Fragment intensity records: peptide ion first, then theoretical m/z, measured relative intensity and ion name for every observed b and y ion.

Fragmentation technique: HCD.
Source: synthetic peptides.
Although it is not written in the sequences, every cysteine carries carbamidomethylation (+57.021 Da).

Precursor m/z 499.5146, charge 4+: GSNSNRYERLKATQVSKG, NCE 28
145.061 266 b2
204.134 151 y2
291.166 255 y3
310.174 44 y6++
390.235 361 y4
459.573 47 b12+++
460.593 63 y12+++
493.255 278 b13+++
518.293 154 y5
550.641 68 y14+++
568.964 105 b15+++
579.652 311 y15+++
597.975 123 b16+++
617.666 999 y16+++
646.677 85 y17+++
653.337 144 b11++

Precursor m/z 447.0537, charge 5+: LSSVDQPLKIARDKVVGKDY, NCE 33
182.081 387 y1
201.123 265 b2
288.155 18 b3
297.108 386 y2
387.224 16 b4
404.732 14 y7++
421.907 13 y11+++
425.203 165 y3
464.605 44 y12+++
482.225 427 y4
502.251 20 b5
534.651 567 y14+++
540.296 20 y9++
575.814 136 y10++
576.835 20 b11++
577.337 53 y15+++
581.293 236 y5
615.679 362 y16+++
632.356 316 y11++
648.702 189 y17+++
677.713 87 y18+++
680.361 68 y6
696.404 334 y12++
752.946 206 y13++
801.472 999 y14++
808.456 57 y7
865.502 37 y15++
923.015 146 y16++
1150.621 46 y10
1263.706 42 y11
1391.801 20 y12

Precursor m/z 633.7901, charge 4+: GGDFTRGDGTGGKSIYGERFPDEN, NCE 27
115.050 169 b2
133.061 549 y1
230.077 248 b3
262.103 39 y2
377.146 27 b4
403.675 16 b8++
432.186 16 b9++
474.183 85 y4
482.710 32 b10++
563.744 30 y9++
603.779 63 b13++
621.251 38 y5
637.970 115 b19+++
647.295 86 b14++
686.992 172 b20+++
703.837 96 b15++
719.338 213 y20+++
719.343 213 b21+++
757.686 615 b22+++
768.361 159 y21+++
777.353 43 y6
784.871 120 y14++
785.368 231 b16++
800.700 999 b23+++
806.343 69 b8
835.394 85 y15++
863.364 41 b9
963.417 129 y8
964.412 133 b10
1126.480 47 y9

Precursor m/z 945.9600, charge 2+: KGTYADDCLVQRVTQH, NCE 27
156.077 606 y1
385.183 211 y3
450.235 83 b4
521.272 176 b5
636.299 407 b6
640.353 141 y5
751.326 347 b7
753.872 85 b13++
768.411 241 y6
802.878 139 y13++
804.396 94 b14++
853.402 109 y14++
867.480 183 y7
868.425 999 b15++
881.912 517 y15++
980.564 123 y8
1024.440 95 b9
1123.509 145 b10
1140.594 301 y9
1255.621 247 y10